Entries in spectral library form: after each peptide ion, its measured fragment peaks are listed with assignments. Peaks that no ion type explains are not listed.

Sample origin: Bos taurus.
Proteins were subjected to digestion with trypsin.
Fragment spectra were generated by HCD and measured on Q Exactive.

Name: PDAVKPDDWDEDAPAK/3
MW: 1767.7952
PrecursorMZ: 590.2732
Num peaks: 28
141.10 38 int(AP-CO)
147.11 66 y1
159.09 29 imm(W)
169.10 25 int(AP)
185.09 61 a2
200.14 23 y2-H2O
213.09 100 b2
284.12 52 b3
315.20 85 y3
355.20 23 a4
383.19 22 b4
386.24 66 y4
501.27 24 y5
511.29 26 b5
570.25 21 b10(2+)
612.30 19 y6-H2O
629.76 24 y11(2+)
630.31 38 y6
692.28 33 b12(2+)
693.81 50 y12(2+)
745.33 59 y7
778.87 23 y14(2+)
779.37 31 y14(2+) isotope
836.38 80 y15(2+)
838.38 41 b8
931.42 27 y8
1046.44 19 y9
1258.53 94 y11
Confidence in the match: very high, 99%